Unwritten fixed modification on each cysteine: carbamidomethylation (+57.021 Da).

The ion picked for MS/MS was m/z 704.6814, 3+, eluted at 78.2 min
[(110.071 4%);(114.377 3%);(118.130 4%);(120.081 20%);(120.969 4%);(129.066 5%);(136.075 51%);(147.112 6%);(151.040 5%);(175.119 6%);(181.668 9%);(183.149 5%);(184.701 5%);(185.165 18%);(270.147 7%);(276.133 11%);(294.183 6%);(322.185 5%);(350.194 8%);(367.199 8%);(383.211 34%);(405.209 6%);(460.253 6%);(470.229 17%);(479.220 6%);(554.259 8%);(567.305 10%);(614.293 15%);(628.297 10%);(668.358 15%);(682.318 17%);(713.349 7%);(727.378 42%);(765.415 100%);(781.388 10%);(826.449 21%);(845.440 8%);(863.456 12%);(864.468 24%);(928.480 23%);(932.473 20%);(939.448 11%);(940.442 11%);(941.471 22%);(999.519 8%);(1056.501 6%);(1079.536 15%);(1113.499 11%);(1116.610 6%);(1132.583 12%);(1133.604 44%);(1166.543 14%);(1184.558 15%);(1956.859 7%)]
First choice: IAHEYLVDN[+0.9840]GAYPSTLGYK
Chance of being right: 98%
Elemental formula: C97H142N22O31 | Observed mass: 2111.022 Da | Order taken from the database: I1-H3, E4-Y5, S14-L16, G17-Y18
Interpreted peaks: 110.071: imm. H | 129.066: internal-GA | 136.075: imm. Y | 147.112: y(1) | 322.185: b(3) | 367.199: y(3) | 383.211: y(7)^2+ | 614.293: b(5) | 668.358: y(6) | 727.378: b(6) | 765.415: y(7) | 826.449: b(7) | 928.480: y(8) | 941.471: b(8) | 999.519: y(9) | 1056.501: b(9) | 1166.543: b(11)-H2O | 1184.558: b(11)

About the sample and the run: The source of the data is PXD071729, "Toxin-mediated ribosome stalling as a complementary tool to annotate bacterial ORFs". The analysed material came from Mycobacterium tuberculosis H37Rv. The peptides come from proteins digested with trypsin. Acquisition was done on Orbitrap Eclipse.